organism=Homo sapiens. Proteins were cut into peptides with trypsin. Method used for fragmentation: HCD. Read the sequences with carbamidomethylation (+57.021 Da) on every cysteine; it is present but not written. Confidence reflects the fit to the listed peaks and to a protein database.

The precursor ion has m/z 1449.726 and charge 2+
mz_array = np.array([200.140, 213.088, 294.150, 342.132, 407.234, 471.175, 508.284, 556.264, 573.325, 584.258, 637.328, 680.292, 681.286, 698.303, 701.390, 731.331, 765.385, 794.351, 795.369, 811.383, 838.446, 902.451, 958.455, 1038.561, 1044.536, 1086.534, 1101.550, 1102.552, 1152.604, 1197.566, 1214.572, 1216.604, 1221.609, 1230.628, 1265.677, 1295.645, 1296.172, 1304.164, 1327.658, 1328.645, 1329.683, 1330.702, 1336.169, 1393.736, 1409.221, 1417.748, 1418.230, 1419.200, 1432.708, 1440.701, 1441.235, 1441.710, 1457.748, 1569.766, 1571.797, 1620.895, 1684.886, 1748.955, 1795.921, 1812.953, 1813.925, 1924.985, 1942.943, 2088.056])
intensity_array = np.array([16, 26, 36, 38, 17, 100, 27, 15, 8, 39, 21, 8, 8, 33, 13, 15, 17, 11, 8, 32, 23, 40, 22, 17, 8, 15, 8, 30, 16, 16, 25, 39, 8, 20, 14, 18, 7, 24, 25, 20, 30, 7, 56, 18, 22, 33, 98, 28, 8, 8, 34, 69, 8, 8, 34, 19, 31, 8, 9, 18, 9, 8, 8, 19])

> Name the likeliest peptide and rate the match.
1. NLPDEEIFQQLNQLNSLHQETIM(+15.99)K (0.99)

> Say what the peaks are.
200.140: a2 | 213.088: internal PD | 294.150: y2 | 342.132: internal PDE | 407.234: y3 | 471.175: internal PDEE | 508.284: y4 | 573.325: y5-CH4SO | 584.258: internal PDEEI | 637.328: y5 | 680.292: b6-H2O | 681.286: b6-NH3 | 698.303: b6 | 701.390: y6-CH4SO | 731.331: internal PDEEIF | 765.385: y6 | 794.351: b7-NH3 | 811.383: b7 | 838.446: y7-CH4SO | 902.451: y7 | 958.455: b8 | 1038.561: y9-CH4SO | 1044.536: y17++ | 1086.534: b9 | 1102.552: y9 | 1152.604: y10-CH4SO | 1197.566: b10-NH3 | 1214.572: b10 | 1216.604: y10 | 1221.609: y20-NH3++ | 1304.164: y22-CH4SO++ | 1327.658: b11 | 1329.683: y11 | 1336.169: y22++ | 1440.701: precursor-H2O++ | 1441.235: precursor-NH3++ | 1441.710: b12 | 1457.748: y12 | 1569.766: b13 | 1571.797: y13 | 1684.886: y14 | 1795.921: y15-NH3 | 1812.953: y15 | 2088.056: y17

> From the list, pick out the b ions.
b6, b7, b8, b9, b10, b11, b12 and b13.

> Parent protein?
COMM domain-containing protein 8 (COMMD8, Q9NX08), residues 69 to 92.

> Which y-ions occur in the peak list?
y2, y3, y4, y5, y6, y7, y9, y10, y11, y12, y13, y14, y15, y17 and y22.

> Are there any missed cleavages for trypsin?
No missed sites.